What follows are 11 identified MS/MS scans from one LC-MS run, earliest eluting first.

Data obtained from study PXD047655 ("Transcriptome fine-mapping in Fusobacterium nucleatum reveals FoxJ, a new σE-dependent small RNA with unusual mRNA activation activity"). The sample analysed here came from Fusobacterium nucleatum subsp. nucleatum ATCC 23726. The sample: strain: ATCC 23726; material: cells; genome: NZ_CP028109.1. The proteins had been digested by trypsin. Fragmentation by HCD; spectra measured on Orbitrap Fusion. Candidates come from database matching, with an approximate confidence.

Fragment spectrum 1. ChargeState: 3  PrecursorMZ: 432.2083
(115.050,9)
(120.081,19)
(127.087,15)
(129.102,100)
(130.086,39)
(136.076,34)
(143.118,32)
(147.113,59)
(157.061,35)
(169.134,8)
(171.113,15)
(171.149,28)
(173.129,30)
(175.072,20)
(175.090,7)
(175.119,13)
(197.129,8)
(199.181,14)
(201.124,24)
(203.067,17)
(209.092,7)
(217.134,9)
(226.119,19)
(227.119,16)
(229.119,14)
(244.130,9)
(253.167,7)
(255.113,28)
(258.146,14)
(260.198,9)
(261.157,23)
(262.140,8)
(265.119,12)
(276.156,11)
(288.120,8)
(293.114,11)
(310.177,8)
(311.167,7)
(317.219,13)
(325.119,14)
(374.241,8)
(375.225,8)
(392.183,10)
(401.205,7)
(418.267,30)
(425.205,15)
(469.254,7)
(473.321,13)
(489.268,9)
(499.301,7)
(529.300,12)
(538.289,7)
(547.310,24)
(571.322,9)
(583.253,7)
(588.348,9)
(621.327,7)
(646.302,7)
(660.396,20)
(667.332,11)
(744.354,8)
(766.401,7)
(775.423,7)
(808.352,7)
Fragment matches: 120.081 immonium F, 129.102 y1-H2O, 130.086 y1-NH3, 147.113 y1, 244.130 y2-NH3, 261.157 y2, 374.241 y3, 469.254 b4-H2O, 489.268 y4, 744.354 y7-CH4SO, 808.352 y7
Sequences that fit:
* NPFKGDM[Oxidation]DINK 99%
PTMs: oxidation on M7
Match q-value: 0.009
Protein: Beta-eliminating lyase (tnaA, D5RF17)
Observed mass: 1293.603 Da
Stretches of unproven order: N1-K4, G5-M7
Likely interfering peptide: SDIETGIK [z=2] - 203.067 b2, 260.198 y2, 317.219 y3, 418.267 y4, 547.310 y5, 660.396 y6, 775.423 y7

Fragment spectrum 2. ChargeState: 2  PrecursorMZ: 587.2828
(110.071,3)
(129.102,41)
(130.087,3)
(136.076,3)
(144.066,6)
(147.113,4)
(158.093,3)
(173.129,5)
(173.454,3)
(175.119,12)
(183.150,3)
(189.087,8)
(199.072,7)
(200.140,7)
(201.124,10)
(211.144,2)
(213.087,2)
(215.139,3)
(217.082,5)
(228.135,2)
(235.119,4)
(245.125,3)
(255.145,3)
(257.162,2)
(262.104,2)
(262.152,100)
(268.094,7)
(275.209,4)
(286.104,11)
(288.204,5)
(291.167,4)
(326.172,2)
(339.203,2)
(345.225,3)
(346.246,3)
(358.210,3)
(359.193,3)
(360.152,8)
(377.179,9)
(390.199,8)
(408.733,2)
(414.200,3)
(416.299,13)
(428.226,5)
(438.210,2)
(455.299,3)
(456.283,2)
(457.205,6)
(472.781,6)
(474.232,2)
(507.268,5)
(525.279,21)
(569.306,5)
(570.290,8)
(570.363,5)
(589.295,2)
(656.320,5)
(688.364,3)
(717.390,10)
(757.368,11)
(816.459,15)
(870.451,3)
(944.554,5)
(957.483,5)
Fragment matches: 110.071 immonium H, 129.102 y1-H2O, 130.087 y1-NH3, 147.113 y1, 189.087 a2, 199.072 b2-H2O, 217.082 b2, 286.104 b3-H2O, 291.167 y3, 428.226 y4, 507.268 y5-H2O, 525.279 y5, 656.320 y6, 757.368 y7, 870.451 y8, 957.483 y9
Sequences that fit:
* DTSLTMPHGSK 99%
PTMs: none
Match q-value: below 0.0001
Protein: DNA-directed RNA polymerase subunit beta (rpoB, Q8RHI6)
Observed mass: 1172.551 Da
Stretches of unproven order: D1-T2, G9-S10
Likely interfering peptide: DIKVEGDLRK [z=2] - 416.299 y3, 456.283 b4, 717.390 y6, 816.459 y7, 944.554 y8

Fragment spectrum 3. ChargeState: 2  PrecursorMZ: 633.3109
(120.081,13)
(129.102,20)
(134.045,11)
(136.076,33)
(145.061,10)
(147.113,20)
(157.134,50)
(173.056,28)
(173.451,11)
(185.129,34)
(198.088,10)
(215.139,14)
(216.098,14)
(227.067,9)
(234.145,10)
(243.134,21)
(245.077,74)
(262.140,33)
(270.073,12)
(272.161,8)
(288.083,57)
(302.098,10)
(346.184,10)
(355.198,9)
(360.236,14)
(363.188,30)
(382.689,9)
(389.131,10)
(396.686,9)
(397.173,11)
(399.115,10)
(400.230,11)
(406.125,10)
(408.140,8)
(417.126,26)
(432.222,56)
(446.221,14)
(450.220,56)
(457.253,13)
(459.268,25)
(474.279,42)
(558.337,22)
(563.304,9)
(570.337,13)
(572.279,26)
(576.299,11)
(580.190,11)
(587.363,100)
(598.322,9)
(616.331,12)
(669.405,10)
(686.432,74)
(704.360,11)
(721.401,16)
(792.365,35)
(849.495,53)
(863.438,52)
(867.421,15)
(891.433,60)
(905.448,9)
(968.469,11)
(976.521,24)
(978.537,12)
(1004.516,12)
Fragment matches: 129.102 y1-H2O, 136.076 immonium Y, 145.061 a2, 147.113 y1, 173.056 b2, 270.073 b3-H2O, 288.083 b3, 302.098 int GDE, 360.236 y3, 389.131 a4, 399.115 b4-H2O, 408.140 int DEY, 417.126 b4, 457.253 y4-NH3, 474.279 y4, 570.337 y5-NH3, 580.190 b5, 587.363 y5, 669.405 y6-NH3, 686.432 y6, 849.495 y7, 978.537 y8
Sequences that fit:
* DGDEYVLNGRK 99%
PTMs: none
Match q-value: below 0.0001
Protein: Acyl-CoA dehydrogenase, C-terminal domain protein (acdA, D5REL3)
Observed mass: 1264.607 Da
Stretches of unproven order: D1-G2, G9-R10
Likely interfering peptide: RKDGDYGVIED [z=2] - 134.045 y1, 400.230 b3, 572.279 b5, 792.365 b7, 891.433 b8, 1004.516 b9

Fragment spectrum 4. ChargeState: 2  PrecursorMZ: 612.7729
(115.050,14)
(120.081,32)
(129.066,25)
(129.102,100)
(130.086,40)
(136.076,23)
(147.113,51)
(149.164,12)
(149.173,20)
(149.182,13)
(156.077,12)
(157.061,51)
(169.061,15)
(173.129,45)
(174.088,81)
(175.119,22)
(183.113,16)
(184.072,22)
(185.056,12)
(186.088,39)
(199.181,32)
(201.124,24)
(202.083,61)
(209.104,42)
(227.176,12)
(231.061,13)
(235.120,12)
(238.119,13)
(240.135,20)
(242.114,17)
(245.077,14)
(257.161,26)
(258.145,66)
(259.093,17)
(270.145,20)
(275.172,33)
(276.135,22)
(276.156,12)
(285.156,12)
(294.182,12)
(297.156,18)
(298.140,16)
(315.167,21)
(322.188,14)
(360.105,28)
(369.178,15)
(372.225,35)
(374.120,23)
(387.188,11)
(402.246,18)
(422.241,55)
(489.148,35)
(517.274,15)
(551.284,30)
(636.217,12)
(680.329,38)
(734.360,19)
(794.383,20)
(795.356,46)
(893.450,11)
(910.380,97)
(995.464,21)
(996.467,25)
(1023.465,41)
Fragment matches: 120.081 immonium F, 129.102 y1-H2O, 130.086 y1-NH3, 147.113 y1, 173.129 int SL-CO, 174.088 a2, 183.113 int SL-H2O, 184.072 b2-H2O, 185.056 b2-NH3, 201.124 int SL, 202.083 b2, 231.061 int DD, 245.077 int DE, 257.161 y2-H2O, 258.145 y2-NH3, 259.093 int EE, 275.172 y2, 276.135 int FQ, 297.156 b3-H2O, 298.140 b3-NH3, 315.167 b3, 360.105 int DDE, 374.120 int DEE, 422.241 y3, 489.148 int DDEE, 551.284 y4, 680.329 y5, 795.356 y6, 910.380 y7, 1023.465 y8
Sequences that fit:
* NSLDDEEFQK 99%
PTMs: none
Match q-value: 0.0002
Protein: Sigma-70 region 2 (HMPREF0397_0658, D5RBS3)
Observed mass: 1223.531 Da
Stretches of unproven order: N1-S2

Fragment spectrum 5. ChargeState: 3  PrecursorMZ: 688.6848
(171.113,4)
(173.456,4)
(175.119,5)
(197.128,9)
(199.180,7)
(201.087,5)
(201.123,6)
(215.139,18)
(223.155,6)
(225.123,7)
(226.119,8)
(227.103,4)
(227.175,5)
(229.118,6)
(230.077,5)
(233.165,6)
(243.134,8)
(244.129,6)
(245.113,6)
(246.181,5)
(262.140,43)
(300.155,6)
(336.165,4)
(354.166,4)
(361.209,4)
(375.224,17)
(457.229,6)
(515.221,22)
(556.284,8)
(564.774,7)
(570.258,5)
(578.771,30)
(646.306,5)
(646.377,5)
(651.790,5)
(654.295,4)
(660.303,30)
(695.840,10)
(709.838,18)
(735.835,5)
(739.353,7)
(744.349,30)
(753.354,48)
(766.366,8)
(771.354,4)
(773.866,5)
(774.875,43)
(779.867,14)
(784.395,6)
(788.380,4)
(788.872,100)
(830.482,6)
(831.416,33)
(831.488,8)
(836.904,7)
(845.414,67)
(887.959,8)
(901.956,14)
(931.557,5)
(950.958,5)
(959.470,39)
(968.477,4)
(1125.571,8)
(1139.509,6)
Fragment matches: 199.180 int LL-CO, 201.123 int LD-CO, 215.139 int IE-CO, 225.123 int IE-H2O, 227.175 int LL, 229.118 int LD, 230.077 int ND, 243.134 int IE, 244.129 y2-H2O, 245.113 y2-NH3, 262.140 y2, 336.165 b5 2+, 375.224 y3, 457.229 b7 2+, 515.221 b4, 570.258 b9-NH3 2+, 578.771 b9 2+, 646.377 y6, 651.790 b10-NH3 2+, 654.295 b5-NH3, 660.303 b10 2+, 709.838 b11 2+, 744.349 b12-H2O 2+, 753.354 b12 2+, 779.867 b13-H2O 2+, 788.872 b13 2+, 836.904 b14-NH3 2+, 845.414 b14 2+, 901.956 b15 2+, 950.958 b16-NH3 2+, 959.470 b16 2+, 1139.509 b9-NH3
Sequences that fit:
* RENDRIENEYVSALLDK 99%
PTMs: none
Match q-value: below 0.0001
Protein: Trigger factor (tig, Q8R5Z2)
Observed mass: 2063.033 Da
Stretches of unproven order: R1-D4, I6-E7, N8-E9

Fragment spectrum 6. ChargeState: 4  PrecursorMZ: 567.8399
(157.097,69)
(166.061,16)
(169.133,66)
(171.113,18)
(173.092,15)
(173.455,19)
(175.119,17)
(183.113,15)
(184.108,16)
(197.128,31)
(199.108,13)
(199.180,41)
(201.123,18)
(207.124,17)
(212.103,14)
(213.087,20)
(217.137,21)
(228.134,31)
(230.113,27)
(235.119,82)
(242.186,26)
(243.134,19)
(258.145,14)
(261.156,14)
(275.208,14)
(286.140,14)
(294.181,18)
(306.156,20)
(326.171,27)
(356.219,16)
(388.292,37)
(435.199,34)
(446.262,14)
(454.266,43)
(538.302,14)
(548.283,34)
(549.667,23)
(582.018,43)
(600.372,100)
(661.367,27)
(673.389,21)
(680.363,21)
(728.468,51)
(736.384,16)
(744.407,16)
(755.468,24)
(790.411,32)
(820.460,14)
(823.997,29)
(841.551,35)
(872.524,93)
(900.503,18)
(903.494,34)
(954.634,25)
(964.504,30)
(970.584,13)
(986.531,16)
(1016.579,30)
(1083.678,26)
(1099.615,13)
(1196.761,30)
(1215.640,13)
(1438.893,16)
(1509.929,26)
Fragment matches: 157.097 b2, 212.103 int GAT-H2O, 228.134 b3, 230.113 int GAT, 275.208 y2, 294.181 int PVP, 306.156 int PHA, 326.171 int PDL, 356.219 int EIL, 388.292 y3, 435.199 int PHAE, 454.266 int IKPD, 548.283 int PHAEI, 549.667 y14 3+, 582.018 y15 3+, 600.372 y5, 661.367 int PHAEIL, 728.468 y6, 755.468 y13 2+, 823.997 y14 2+, 841.551 y7, 872.524 y15 2+, 954.634 y8, 970.584 y17 2+, 1083.678 y9, 1196.761 y10, 1438.893 y12, 1509.929 y13
Sequences that fit:
* VGATPVPHAEILELIKPDLKK 99%
PTMs: none
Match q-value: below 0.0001
Protein: NLPA lipoprotein (metQ, D5RAR6)
Observed mass: 2267.330 Da
Stretches of unproven order: V1-G2, P5-V6, E10-I11, P17-D18

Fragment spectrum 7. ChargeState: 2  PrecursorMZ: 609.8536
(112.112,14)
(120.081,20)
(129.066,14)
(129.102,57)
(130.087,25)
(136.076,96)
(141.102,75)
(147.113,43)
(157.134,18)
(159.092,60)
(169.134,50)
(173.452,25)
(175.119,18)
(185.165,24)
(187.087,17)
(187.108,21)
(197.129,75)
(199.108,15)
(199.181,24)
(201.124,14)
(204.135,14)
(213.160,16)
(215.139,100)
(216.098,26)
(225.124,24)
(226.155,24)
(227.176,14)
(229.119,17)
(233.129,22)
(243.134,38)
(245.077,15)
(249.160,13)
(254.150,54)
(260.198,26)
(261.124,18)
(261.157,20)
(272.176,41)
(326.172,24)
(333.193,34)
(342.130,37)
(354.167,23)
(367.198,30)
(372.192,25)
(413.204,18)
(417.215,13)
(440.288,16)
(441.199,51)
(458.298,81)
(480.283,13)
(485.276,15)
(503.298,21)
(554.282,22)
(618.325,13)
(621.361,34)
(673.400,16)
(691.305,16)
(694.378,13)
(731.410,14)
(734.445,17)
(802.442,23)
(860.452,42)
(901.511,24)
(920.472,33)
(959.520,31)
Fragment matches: 129.102 y1-H2O, 130.087 y1-NH3, 136.076 immonium Y, 147.113 y1, 215.139 a2, 225.124 b2-H2O, 243.134 b2, 260.198 y2, 354.167 b3-H2O, 440.288 y4-H2O, 458.298 y4, 621.361 y5, 734.445 y6
Sequences that fit:
* EIELLYPTLK 99%
PTMs: none
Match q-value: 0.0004
Protein: Peptidase, U32 family (HMPREF0397_1788, D5RF03)
Observed mass: 1217.693 Da
Stretches of unproven order: E1-I2, E3-L4, P7-T8

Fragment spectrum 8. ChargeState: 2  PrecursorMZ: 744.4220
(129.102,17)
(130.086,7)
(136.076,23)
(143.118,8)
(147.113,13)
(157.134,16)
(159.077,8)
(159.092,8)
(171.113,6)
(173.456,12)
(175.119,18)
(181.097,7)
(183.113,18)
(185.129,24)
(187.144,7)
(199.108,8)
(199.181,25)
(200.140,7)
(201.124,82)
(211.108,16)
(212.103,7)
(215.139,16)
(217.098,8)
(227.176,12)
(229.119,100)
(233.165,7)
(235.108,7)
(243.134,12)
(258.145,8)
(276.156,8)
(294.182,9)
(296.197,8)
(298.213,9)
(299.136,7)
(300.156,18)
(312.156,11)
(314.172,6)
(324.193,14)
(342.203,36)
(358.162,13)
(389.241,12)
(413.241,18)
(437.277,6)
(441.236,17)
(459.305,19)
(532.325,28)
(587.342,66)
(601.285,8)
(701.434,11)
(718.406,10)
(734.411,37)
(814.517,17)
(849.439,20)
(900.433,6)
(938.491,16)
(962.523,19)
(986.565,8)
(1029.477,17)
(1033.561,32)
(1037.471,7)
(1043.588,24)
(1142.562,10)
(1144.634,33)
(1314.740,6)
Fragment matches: 129.102 y1-H2O, 130.086 y1-NH3, 147.113 y1, 157.134 int IA-CO, 171.113 int PT-CO, 181.097 int PT-H2O, 185.129 int IA, 187.144 int TL-CO, 199.108 int PT, 199.181 int II-CO, 201.124 a2, 211.108 b2-H2O, 215.139 int TL, 227.176 int II, 229.119 b2, 258.145 y2-H2O, 276.156 y2, 298.213 int IIA, 300.156 int ALD, 324.193 b3-H2O, 342.203 b3, 389.241 y3, 413.241 int IALD, 437.277 b4-H2O, 441.236 int PTLE, 587.342 y5, 734.411 y6, 849.439 y7, 962.523 y8, 1033.561 y9
Sequences that fit:
* EVIIALDFPTLEK 99%
PTMs: none
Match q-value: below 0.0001
Protein: Orotidine 5'-phosphate decarboxylase (pyrF, Q8RG83)
Observed mass: 1486.829 Da
Stretches of unproven order: E1-V2, P9-T10
Likely interfering peptide: LEDLAKDDEIIFSATGITGGDLLEGVKR [z=4] - 175.119 y1, 243.134 b2, 358.162 b3, 459.305 y4, 701.434 y6, 814.517 y7, 900.433 b8, 986.565 y9, 1029.477 b9, 1043.588 y10, 1142.562 b10, 1144.634 y11, 1314.740 y13

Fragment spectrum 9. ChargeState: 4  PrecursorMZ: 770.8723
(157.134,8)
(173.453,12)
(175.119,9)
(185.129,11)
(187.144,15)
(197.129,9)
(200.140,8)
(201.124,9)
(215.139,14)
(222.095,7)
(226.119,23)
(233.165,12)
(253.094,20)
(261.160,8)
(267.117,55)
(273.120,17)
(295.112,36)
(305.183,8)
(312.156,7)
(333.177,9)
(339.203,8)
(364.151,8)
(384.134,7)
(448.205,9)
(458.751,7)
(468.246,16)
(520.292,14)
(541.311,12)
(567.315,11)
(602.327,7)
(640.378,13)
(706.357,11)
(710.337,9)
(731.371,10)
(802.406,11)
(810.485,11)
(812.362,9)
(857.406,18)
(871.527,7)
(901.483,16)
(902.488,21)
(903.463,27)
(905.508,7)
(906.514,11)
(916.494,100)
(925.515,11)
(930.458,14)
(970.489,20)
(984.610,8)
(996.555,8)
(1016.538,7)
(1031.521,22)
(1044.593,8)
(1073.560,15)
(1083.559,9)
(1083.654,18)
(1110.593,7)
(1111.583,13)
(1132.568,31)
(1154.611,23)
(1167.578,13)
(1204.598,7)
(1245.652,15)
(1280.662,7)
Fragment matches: 175.119 y1, 253.094 b2, 602.327 y5, 731.371 y6, 802.406 y7, 812.362 b7, 1016.538 y9, 1073.560 y10, 1204.598 y11
Sequences that fit:
* DHM[Oxidation]ILDALTDAYHNIHMGITAENIAER 90%
PTMs: oxidation on M3
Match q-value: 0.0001
Protein: Acetyl-CoA C-acetyltransferase (atoB, D5RE94)
Observed mass: 3079.460 Da
Stretches of unproven order: D1-H2, M3-A7, L8-H16, I19-T20, N23-E26
Likely interfering peptide: MYLTDPIADMLTR [z=2] - 295.112 b2, 520.292 y4, 706.357 y6, 916.494 y8, 1031.521 y9, 1132.568 y10, 1245.652 y11

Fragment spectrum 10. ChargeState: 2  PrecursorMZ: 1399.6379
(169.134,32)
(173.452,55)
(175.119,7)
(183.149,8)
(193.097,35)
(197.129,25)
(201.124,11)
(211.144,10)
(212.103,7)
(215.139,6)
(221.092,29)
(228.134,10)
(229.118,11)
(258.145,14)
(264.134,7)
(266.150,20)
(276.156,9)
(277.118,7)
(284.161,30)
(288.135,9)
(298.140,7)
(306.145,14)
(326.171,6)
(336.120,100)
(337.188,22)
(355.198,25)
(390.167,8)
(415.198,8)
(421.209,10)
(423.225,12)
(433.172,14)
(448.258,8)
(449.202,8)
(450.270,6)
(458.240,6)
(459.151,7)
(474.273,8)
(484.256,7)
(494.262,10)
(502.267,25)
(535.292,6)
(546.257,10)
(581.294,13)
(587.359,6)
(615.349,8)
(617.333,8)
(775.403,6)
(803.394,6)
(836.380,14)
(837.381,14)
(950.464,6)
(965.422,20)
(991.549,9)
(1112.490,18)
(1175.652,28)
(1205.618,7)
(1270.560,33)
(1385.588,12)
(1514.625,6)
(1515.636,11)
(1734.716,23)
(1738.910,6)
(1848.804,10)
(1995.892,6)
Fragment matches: 193.097 a2, 221.092 b2, 258.145 y2-H2O, 266.150 int PVS-H2O, 276.156 y2, 284.161 int PVS, 288.135 int SAF-H2O, 306.145 int SAF, 326.171 int DLP, 336.120 b3, 355.198 int PVSA, 421.209 a4, 423.225 y3, 449.202 b4, 494.262 y4, 502.267 int PVSAF, 546.257 b5, 615.349 int PVSAFL, 775.403 a8, 803.394 b8, 950.464 b9, 1995.892 y18
Sequences that fit:
* GYDLPVSAFLGYEDGTFENGTAAFEK 90%
PTMs: none
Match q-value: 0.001
Protein: Pyruvate:ferredoxin (Flavodoxin) oxidoreductase (nifJ, A0A2N6TKH3)
Observed mass: 2797.261 Da
Stretches of unproven order: G1-Y2, V6-A8, L10-A22, E25-K26

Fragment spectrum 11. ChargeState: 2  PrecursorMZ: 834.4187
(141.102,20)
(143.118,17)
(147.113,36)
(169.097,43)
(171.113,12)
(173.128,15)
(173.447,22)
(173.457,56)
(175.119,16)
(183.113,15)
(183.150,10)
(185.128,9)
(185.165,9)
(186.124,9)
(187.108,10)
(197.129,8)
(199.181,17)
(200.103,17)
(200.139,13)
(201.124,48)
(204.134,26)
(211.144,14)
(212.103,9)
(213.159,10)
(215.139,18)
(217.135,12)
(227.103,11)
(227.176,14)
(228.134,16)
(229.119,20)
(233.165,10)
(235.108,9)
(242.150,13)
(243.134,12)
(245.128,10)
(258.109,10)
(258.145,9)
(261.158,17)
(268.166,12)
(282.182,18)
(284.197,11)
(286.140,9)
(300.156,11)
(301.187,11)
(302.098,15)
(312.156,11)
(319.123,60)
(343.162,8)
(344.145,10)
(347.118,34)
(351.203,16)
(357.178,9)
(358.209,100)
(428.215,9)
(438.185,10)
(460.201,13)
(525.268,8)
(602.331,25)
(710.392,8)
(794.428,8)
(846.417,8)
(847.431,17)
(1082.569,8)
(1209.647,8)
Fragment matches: 147.113 y1, 319.123 a2, 347.118 b2, 460.201 b3, 710.392 y6
Sequences that fit:
* C[Carbamidomethyl]WLAEGLQMFTALK 90%
PTMs: carbamidomethylation on C1
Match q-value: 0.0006
Protein: Peptidase, S9A/B/C family, catalytic domain protein (dap2, D5RCG9)
Observed mass: 1666.823 Da
Stretches of unproven order: C1-W2, A4-Q8, M9-L13
Likely interfering peptide: AQLDDTVDLAFEGFMDGAPFPGGK [z=3] - 200.103 b2, 204.134 y2, 261.158 y3, 358.209 y4, 428.215 b4, 602.331 y6